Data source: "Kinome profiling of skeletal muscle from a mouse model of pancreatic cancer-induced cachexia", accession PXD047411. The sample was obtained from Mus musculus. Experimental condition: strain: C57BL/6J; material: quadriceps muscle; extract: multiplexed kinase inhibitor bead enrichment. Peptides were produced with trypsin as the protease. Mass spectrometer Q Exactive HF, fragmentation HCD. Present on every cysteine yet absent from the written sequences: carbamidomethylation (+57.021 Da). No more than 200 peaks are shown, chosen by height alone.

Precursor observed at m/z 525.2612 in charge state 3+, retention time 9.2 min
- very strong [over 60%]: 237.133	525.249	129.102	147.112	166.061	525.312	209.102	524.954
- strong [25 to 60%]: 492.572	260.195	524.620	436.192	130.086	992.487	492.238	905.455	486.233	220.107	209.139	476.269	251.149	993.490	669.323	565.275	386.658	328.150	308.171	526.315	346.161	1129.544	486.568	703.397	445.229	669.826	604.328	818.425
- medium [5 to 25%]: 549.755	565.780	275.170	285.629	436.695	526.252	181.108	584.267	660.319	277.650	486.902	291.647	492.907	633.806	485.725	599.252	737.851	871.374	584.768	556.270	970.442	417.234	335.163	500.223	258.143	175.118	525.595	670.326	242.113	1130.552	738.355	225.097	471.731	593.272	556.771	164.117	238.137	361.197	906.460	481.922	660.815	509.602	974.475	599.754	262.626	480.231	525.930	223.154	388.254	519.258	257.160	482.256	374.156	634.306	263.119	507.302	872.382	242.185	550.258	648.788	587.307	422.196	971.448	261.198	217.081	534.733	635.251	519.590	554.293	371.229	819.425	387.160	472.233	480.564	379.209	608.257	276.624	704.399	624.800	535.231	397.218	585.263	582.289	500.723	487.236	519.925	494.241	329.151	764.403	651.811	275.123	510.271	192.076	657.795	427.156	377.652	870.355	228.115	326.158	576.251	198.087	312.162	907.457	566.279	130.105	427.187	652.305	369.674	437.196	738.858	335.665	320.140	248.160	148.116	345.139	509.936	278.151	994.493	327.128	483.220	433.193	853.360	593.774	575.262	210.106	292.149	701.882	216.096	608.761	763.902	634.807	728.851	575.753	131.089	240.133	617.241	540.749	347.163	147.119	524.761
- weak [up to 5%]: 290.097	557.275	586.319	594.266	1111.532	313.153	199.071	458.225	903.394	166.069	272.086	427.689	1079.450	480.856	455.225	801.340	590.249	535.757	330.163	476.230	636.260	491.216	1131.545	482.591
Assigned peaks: y1 +K = 147.112, y2 +L = 260.195, y4 +SE = 476.269, y5 +Q = 604.328, y6 +V = 703.397, y7 +D = 818.425, y8 +S = 905.455, y9 +S = 992.487, y10 +H = 1129.544, y10++ = 565.275, y11++ +H = 633.806, y13++ +HA = 737.851, y13+++ = 492.238, b2 +VH = 237.133, b3 +A = 308.171, b4 +H = 445.229, b5 +H = 582.289, b5++ = 291.647, b6 +S = 669.323, b6++ = 335.163, b8 +SD = 871.374, b8++ = 436.192, b9 +V = 970.442, b9++ = 485.725, b10++ +Q = 549.755, b11++ +S = 593.272, b12++ +E = 657.795, y1-H2O = 129.102, y1-NH3 = 130.086, y2-H2O = 242.185, y3-H2O = 371.229, y5-H2O = 586.319, y5-NH3 = 587.307, y9-H2O = 974.475, y10-H2O = 1111.532, y10-H2O++ = 556.270, y11-H2O++ = 624.800, y12-H2O++ = 660.319, y13-H2O++ = 728.851, b6-H2O++ = 326.158, b7-H2O++ = 369.674, b8-H2O = 853.360, b8-H2O++ = 427.187, b10-H2O++ = 540.749, b11-H2O++ = 584.267, b12-H2O++ = 648.788, a2 = 209.139, a4 = 417.234, a5 = 554.293, precursor-H2O+++ = 519.258, int HA-CO = 181.108, int QS-H2O = 198.087, int SE-H2O = 199.071, int HA = 209.102, int QS = 216.096, int SE = 217.081, int HS = 225.097, int SSD-H2O = 272.086, int HH = 275.123, int SSD = 290.097, int QSE-H2O = 327.128, int SEL = 330.163, int QSE = 345.139, int HAH = 346.161, int HSSD = 427.156, int AHHS = 433.193, int QSEL = 458.225, int HAHH = 483.220, y1-H2O 13C = 130.105, y1-NH3 13C = 131.089, y1 13C = 148.116, int HA 13C = 210.106, b2 13C = 238.137, y2 13C = 261.198, b5++ 13C = 292.149, b6++ 13C = 335.665, int HAH 13C = 347.163, b8-H2O++ 13C = 427.689, b8++ 13C = 436.695, b8++ 13C2 = 437.196, y13+++ 13C = 492.572, y13+++ 13C2 = 492.907, precursor-H2O+++ 13C = 519.590, precursor-H2O+++ 13C2 = 519.925, b10++ 13C = 550.258, y10-H2O++ 13C = 556.771, y10-H2O++ 13C2 = 557.275, y10++ 13C = 565.780, y10++ 13C2 = 566.279, b11-H2O++ 13C = 584.768, b11++ 13C = 593.774, y11++ 13C = 634.306, y11++ 13C2 = 634.807, y12-H2O++ 13C = 660.815, b6 13C = 670.326, y6 13C = 704.399, y13++ 13C = 738.355, y13++ 13C2 = 738.858, y7 13C = 819.425, b8 13C = 872.382, y8 13C = 906.460, y8 13C2 = 907.457, b9 13C = 971.448, y9 13C = 993.490, y9 13C2 = 994.493, y10 13C = 1130.552
Hits: {"VHAHHSSDVQSELK": "almost certain"}
Modifications: none
Share of listed intensity explained: 58%
Bonds covered: 13 of 13
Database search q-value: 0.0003
Taxon: Mus musculus
Peptide ends: one end was not made by the enzyme
Order taken from the database: none